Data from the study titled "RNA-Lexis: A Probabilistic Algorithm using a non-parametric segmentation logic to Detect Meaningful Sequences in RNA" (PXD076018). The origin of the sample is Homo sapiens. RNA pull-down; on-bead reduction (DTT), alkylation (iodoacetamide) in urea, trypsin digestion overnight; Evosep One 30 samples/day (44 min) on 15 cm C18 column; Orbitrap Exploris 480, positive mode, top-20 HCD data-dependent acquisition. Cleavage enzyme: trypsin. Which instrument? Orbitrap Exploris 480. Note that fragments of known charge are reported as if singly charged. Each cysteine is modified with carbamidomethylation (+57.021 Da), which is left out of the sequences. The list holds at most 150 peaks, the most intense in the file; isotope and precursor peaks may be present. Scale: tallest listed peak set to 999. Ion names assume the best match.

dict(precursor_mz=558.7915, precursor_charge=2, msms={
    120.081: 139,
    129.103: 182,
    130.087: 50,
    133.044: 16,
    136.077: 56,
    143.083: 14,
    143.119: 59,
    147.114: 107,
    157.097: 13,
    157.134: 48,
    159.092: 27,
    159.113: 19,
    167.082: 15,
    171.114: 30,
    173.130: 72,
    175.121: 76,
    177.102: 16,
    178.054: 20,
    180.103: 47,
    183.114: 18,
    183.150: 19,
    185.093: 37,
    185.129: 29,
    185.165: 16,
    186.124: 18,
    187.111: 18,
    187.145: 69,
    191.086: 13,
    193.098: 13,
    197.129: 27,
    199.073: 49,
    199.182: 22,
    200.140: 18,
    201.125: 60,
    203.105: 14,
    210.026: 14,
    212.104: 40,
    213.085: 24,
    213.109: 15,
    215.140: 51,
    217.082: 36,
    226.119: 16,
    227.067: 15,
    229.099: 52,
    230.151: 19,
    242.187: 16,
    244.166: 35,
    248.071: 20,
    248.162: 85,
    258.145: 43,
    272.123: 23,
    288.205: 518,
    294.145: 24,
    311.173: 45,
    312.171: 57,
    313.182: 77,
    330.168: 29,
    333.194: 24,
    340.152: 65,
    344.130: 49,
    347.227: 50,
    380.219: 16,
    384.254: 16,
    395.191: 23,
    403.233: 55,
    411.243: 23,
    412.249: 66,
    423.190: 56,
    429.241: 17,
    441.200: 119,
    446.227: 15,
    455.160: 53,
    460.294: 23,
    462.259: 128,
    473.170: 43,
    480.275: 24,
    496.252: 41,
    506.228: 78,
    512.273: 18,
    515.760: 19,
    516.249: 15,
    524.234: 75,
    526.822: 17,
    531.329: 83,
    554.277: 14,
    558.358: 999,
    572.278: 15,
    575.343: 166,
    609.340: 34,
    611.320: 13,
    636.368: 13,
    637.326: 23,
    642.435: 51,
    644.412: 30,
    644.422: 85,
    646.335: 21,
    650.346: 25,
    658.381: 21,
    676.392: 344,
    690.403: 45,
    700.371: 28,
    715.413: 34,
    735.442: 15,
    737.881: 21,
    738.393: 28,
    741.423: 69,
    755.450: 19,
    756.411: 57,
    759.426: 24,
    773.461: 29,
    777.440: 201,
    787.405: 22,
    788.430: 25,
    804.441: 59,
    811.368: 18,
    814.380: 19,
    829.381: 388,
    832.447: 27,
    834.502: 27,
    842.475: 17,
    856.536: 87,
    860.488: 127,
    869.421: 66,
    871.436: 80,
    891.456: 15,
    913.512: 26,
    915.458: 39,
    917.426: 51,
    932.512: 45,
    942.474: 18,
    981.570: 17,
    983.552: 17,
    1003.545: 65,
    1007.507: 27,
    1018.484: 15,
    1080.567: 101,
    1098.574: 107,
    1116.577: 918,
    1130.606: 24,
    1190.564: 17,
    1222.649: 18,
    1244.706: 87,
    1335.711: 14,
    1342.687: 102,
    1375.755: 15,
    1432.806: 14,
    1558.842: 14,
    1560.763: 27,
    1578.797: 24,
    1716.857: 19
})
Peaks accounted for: 147.114 y1+ +K, 248.162 y2+ +T, 347.227 y3+ +V, 462.259 y4+ +D, 575.343 y5+ +L, 676.392 y6+ +T, 777.440 y7+ +T, 227.067 b2+ +(pyro)-QD, 340.152 b3+ +L, 441.200 b4+ +T, 129.103 y1-H2O+, 130.087 y1-NH3+, 230.151 y2-H2O+, 658.381 y6-H2O+, 759.426 y7-H2O+, 380.219 y7-H2O++, 423.190 b4-H2O+, 524.234 b5-H2O+, 637.326 b6-H2O+, 199.073 a2+, 1116.577 parent+, 330.168 int DLT
Best candidate: (pyro)-QDLTTLDVTK
Conf.: 99%
Competing matches: n/a
Modified residues: cyclisation to pyroglutamate on the N-terminus | Molecular formula: C48H81N11O19 | Mass error: -2.3 ppm | Intensity explained: 30% | Cleavages seen: 8 of 9 | Residues whose order the peaks leave open: Q1-D2